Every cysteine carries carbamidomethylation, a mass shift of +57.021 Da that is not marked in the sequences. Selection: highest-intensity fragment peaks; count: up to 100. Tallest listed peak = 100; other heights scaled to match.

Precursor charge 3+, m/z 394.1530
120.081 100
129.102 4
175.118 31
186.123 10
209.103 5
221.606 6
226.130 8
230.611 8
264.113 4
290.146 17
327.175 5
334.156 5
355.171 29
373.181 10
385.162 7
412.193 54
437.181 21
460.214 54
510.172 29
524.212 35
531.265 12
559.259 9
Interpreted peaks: 120.081 (F immonium); 175.118 (y1); 226.130 (b2-98); 290.146 (y2); 355.171 (b3-98); 373.181 (y3-64); 412.193 (b4-98); 437.181 (y3); 460.214 (y4-64); 510.172 (b4); 524.212 (y4); 559.259 (b5-98)
Call: RS(+79.97)EGFSM(+15.99)DR
Chance of being right: 99%
Modified residues: phosphorylation on S2 and oxidation on M7; Formula: C43H70N15O20PS; Share of listed intensity explained: 86%; Bond coverage: 5 of 8; Residues whose order the peaks leave open: R1-G4

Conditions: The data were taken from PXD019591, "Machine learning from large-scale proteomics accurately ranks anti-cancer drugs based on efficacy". The sample was taken from Homo sapiens. The sample: material: cancer cell line. The digest was prepared with trypsin. What were the spectra measured on? Q Exactive Plus.